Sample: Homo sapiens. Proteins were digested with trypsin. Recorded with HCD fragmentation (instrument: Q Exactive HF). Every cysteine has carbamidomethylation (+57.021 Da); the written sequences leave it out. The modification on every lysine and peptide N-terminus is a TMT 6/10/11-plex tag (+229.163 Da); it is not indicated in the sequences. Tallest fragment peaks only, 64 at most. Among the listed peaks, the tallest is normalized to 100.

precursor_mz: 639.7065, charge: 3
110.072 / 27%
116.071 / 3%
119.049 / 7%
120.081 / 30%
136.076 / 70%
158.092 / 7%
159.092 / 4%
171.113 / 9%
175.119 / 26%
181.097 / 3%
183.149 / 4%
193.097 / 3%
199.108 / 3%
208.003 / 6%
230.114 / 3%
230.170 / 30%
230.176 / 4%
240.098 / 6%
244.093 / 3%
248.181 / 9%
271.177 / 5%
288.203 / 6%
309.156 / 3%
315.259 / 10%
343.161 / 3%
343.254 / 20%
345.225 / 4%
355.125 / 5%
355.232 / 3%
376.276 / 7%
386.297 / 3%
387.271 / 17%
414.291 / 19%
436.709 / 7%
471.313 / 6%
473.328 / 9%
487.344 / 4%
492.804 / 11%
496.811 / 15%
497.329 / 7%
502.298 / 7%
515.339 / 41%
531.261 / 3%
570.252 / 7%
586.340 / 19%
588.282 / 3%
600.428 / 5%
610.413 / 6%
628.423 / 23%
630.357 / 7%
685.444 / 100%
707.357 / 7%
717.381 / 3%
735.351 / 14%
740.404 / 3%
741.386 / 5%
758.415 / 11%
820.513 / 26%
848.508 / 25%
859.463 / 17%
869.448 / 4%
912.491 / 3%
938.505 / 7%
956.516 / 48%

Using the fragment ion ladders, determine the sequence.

The 3+ precursor ion, m/z 639.7065, has neutral mass 1916.098 Da.

Here is the y series, read from the C-terminus and starting from water plus a proton (19.018):
y1 175.119: +156.101 = R
y2 288.203: +113.084 = L/I
y3 387.271: +99.068 = V
y4 502.298: +115.027 = D
y5 630.357: +128.059 = Q
y6 758.415: +128.058 = Q
y7 859.463: +101.048 = T
y8 956.516: +97.053 = P
MH+ exceeds the last y ion by 960.59, corresponding to a gap that this step does not resolve

b series, read from the N-terminus, starting from a proton (1.007):
b1 343.254: +342.247 = L/I with the terminal +229.16
b2 414.291: +71.037 = A
b3 515.339: +101.048 = T
b4 628.423: +113.084 = L/I
b5 685.444: +57.021 = G
b6 848.508: +163.064 = Y

Given the precursor mass, the b ion at 848.508 and the y ion at 956.516 break bonds that are 113.09 apart: L/I

IATLGYLPTQQDVLR matches; calculated mass 1916.093 Da. These steps cannot tell L from I.

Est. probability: 99%
Peak identities: 136.076 [Imm-Y], 158.092 [y1-17], 171.113 [int LG], 175.119 [y1], 181.097 [int PT-18], 199.108 [int PT], 230.114 [int TQ], 230.170 [intact tag], 244.093 [int QD], 271.177 [y2-17], 288.203 [y2], 315.259 [a1], 343.161 [int QDV], 343.254 [b1], 386.297 [a2], 387.271 [y3], 414.291 [b2], 487.344 [a3], 497.329 [b3-18], 502.298 [y4], 515.339 [b3], 570.252 [int PTQQD], 600.428 [a4], 610.413 [b4-18], 628.423 [b4], 630.357 [y5], 685.444 [b5], 740.404 [y6-18], 741.386 [y6-17], 758.415 [y6], 820.513 [a6], 848.508 [b6], 859.463 [y7], 938.505 [y8-18], 956.516 [y8]